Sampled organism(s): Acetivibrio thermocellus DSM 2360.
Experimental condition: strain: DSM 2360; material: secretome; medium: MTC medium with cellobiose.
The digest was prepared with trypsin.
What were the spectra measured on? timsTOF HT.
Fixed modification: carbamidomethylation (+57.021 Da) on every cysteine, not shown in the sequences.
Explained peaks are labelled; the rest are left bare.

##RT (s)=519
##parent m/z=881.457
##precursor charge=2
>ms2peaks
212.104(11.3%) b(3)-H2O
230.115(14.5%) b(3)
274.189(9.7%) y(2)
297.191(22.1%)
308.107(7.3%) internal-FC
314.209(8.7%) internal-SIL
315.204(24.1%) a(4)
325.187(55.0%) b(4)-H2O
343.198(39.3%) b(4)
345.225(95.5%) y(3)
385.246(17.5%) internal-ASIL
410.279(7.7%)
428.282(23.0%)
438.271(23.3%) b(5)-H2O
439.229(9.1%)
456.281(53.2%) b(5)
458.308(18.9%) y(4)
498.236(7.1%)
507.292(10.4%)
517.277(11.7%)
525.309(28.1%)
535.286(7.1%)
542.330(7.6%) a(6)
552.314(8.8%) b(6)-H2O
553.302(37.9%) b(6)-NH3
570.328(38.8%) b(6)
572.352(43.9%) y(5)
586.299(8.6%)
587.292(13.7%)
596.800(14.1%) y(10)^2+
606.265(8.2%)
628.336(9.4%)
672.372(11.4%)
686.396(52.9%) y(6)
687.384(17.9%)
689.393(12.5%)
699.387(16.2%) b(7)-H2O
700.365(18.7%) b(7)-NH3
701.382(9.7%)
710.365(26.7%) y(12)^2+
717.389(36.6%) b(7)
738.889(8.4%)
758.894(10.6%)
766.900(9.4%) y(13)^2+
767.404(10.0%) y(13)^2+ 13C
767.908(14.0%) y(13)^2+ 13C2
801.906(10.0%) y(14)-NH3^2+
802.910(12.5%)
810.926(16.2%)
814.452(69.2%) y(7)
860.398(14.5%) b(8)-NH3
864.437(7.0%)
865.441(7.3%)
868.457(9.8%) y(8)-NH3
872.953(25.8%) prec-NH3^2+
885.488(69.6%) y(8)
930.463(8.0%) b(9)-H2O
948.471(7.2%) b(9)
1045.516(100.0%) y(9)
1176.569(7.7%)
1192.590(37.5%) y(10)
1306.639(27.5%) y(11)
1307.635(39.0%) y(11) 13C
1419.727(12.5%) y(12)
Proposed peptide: AASILNFCAQNNIAVR
Posterior probability: 0.99
Other possibilities: n/a
Mods: only the fixed ones | Formula: C75H124N24O23S | Monoisotopic mass: 1760.8992 Da | Intensity explained: 80% | Backbone bonds with an ion: 12 of 15 | Protein match: Beta-xylanase (Cthe_0912, A3DDW7) | Position in protein: 259-274 | Species: Acetivibrio thermocellus | Neutral mass: 1760.899 Da | Order not shown by the fragments: A1-S3, V15-R16